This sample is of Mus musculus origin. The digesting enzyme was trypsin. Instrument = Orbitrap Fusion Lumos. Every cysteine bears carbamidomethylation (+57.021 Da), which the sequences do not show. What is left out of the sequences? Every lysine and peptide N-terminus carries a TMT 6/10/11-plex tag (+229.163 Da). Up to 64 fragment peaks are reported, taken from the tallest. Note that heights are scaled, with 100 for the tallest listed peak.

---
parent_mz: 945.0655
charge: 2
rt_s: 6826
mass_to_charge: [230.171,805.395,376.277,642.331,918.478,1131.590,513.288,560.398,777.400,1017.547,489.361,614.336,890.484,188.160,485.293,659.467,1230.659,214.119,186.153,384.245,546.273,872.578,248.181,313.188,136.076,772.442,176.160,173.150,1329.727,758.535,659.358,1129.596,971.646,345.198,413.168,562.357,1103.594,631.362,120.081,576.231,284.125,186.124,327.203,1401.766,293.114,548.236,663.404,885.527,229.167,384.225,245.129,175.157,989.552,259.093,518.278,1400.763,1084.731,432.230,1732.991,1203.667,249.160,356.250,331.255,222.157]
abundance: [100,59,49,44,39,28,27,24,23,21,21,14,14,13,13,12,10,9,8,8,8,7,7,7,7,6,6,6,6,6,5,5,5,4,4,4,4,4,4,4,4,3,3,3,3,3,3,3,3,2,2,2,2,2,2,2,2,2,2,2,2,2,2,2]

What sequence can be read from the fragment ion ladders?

The precursor is at m/z 945.0655, its charge is 2+, and its neutral mass is 1888.116 Da.

We read the y series from the C-terminus, starting from water plus a proton (19.018):
y1 376.277: +357.259 = K(+229.16)
y2 489.361: +113.084 = L/I
y3 560.398: +71.037 = A
y4 659.467: +99.069 = V
y5 758.535: +99.068 = V
y6 872.578: +114.043 = N
y7 971.646: +99.068 = V
y8 1084.731: +113.085 = L/I
Delta (MH+ - last y): 804.39 = a gap that this step does not resolve

From the N-terminus, the b series, with one proton (1.007) as its origin:
b2 384.245: +383.238 = tentatively G + P, after taking off the terminal +229.16, order unknown
b3 513.288: +129.043 = E
b4 642.331: +129.043 = E
b5 805.395: +163.064 = Y
b6 918.478: +113.083 = L/I
b7 1017.547: +99.069 = V
b8 1131.590: +114.043 = N
b9 1230.659: +99.069 = V
b10 1329.727: +99.068 = V
b11 1400.763: +71.036 = A
Step from the last b ion to MH+ less water: 470.35 = tentatively K(+229.16) + L/I, order unknown

What the steps support is [383.238 Da]EEYLVNVVALK; they leave the rest open. Mass does not tell L from I, so L stands for either.

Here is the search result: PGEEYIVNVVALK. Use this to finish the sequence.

383.238 = [TMT6plex]-PG (calculated 383.237)
Peptide mass: 1888.108 Da (calculated).

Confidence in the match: 99%
Marked peaks: [(136.076, "immonium Y"), (186.124, "internal VN-28"), (214.119, "internal VN"), (230.171, "cleaved tag"), (259.093, "internal EE"), (293.114, "internal EY"), (313.188, "internal VNV"), (327.203, "internal IVN"), (356.250, "a2"), (376.277, "y1"), (384.225, "internal NVVA"), (384.245, "b2"), (485.293, "a3"), (489.361, "y2"), (513.288, "b3"), (560.398, "y3"), (614.336, "a4"), (642.331, "b4"), (659.467, "y4"), (758.535, "y5"), (777.400, "a5"), (805.395, "b5"), (872.578, "y6"), (890.484, "a6"), (918.478, "b6"), (971.646, "y7"), (989.552, "a7"), (1017.547, "b7"), (1084.731, "y8"), (1103.594, "a8"), (1131.590, "b8"), (1230.659, "b9"), (1329.727, "b10"), (1400.763, "b11"), (1401.766, "b11 13C")]